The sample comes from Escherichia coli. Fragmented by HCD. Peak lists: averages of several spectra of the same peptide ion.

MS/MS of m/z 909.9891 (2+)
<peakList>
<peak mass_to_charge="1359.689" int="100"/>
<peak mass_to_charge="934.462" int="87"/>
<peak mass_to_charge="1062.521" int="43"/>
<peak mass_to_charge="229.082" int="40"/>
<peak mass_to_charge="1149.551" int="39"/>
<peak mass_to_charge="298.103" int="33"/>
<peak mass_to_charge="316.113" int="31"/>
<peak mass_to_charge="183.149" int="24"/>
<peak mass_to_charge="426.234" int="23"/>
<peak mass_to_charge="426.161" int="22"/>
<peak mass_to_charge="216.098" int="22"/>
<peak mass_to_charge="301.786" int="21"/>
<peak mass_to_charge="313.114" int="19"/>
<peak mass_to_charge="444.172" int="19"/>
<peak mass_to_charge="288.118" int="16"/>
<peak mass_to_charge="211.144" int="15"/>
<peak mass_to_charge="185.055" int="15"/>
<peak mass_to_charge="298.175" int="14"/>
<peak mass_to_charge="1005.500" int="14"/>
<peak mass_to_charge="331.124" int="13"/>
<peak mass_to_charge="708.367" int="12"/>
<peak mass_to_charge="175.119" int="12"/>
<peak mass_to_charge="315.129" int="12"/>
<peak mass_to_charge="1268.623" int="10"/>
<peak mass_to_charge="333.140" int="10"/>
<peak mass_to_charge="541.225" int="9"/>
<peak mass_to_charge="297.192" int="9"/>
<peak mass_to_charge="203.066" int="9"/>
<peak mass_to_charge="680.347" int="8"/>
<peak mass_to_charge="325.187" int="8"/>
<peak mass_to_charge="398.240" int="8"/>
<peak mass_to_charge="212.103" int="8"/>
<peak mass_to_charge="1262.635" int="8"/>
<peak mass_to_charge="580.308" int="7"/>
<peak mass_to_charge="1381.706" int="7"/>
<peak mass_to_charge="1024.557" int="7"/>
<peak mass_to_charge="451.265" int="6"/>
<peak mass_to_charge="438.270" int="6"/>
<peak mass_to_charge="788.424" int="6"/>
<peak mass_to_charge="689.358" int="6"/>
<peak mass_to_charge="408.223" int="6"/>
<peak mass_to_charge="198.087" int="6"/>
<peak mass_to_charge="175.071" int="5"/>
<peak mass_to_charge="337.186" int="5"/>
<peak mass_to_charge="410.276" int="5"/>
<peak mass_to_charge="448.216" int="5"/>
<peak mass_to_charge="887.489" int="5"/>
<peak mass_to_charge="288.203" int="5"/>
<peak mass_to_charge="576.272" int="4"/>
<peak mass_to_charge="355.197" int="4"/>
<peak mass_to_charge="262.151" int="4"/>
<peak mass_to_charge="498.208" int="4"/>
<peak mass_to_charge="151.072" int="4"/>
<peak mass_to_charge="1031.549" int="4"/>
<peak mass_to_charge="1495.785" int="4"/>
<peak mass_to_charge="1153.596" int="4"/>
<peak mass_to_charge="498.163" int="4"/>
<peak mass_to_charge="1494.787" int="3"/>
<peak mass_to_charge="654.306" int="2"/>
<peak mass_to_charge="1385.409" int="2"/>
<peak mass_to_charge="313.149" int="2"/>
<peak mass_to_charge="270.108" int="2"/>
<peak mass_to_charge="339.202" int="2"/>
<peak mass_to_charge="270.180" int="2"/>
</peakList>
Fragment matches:
m/z 175.119: y1
m/z 212.103: b3
m/z 262.151: y2
m/z 297.192: a4
m/z 325.187: b4
m/z 410.276: a5
m/z 438.270: b5
m/z 448.216: y4
m/z 576.272: y5
m/z 689.358: y6
m/z 788.424: y7
m/z 887.489: y8
m/z 1024.557: y9
m/z 1031.549: b10
m/z 1153.596: y10
m/z 1268.623: y11
m/z 1381.706: y12
m/z 1494.787: y13
m/z 1495.785: y13 M+1
Assignment: GGPILLDEHVVIQGESR (confidence 90%)
PTMs: none; Theoretical neutral mass: 1817.9636 Da; Explained intensity: 13%; Cleavages seen: 13 of 16; Protein: Uncharacterized acetyltransferase YdcK (ydcK, P76100); Organism: Escherichia coli; Order not fixed by the main ion series: G1-P3, G14-E15